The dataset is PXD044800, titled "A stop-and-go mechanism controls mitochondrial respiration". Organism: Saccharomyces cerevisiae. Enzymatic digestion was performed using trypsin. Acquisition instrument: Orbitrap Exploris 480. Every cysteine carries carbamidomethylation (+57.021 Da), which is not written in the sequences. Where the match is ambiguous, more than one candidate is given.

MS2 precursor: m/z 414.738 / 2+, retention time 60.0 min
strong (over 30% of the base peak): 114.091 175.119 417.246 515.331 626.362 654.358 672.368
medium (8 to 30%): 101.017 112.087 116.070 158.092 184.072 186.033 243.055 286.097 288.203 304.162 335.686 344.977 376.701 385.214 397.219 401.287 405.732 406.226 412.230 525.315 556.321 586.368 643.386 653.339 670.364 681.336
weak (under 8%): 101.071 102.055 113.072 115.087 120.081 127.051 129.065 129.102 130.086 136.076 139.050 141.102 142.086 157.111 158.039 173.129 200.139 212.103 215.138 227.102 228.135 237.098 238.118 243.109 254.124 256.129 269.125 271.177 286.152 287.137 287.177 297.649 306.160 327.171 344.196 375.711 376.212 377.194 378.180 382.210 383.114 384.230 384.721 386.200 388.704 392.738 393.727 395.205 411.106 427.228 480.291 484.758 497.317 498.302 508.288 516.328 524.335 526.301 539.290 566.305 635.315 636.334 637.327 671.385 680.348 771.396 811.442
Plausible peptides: unassigned